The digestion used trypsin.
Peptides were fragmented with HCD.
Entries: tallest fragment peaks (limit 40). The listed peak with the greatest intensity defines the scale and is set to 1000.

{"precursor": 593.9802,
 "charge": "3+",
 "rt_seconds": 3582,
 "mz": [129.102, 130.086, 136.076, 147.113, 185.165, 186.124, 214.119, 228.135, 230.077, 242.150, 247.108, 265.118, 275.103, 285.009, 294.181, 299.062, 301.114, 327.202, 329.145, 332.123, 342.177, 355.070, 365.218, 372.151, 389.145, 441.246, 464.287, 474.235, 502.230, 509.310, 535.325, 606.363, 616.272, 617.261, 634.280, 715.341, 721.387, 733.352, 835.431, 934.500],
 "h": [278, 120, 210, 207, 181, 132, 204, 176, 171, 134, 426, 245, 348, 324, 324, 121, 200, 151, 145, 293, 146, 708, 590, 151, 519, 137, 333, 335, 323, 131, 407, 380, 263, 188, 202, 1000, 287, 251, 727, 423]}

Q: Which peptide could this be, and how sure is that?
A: EYGGLNVLVNN(deam)AAVAFK [0.95]

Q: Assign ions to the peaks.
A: 129.10 = y1-H2O; 130.09 = y1-NH3; 136.08 = immonium Y; 147.11 = y1; 186.12 = int NV-CO; 214.12 = int NV; 228.14 = int LN; 230.08 = int NN(deam); 242.15 = int AAV; 265.12 = a2; 275.10 = b2-H2O; 294.18 = y2; 301.11 = int NN(deam)A; 327.20 = int LNV; 329.15 = int VNN(deam); 332.12 = b3-H2O; 342.18 = int GGLN; 365.22 = y3; 372.15 = int NN(deam)AA; 389.15 = b4-H2O; 464.29 = y4; 502.23 = b5-H2O; 535.33 = y5; 606.36 = y6; 616.27 = b6-H2O; 617.26 = b6-NH3; 634.28 = b6; 715.34 = b7-H2O; 721.39 = y7; 733.35 = b7; 835.43 = y8; 934.50 = y9

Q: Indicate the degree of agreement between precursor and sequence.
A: Error in ppm: -0.9 (calculated m/z 593.9807).

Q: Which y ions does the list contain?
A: y1, y2, y3, y4, y5, y6, y7, y8 and y9.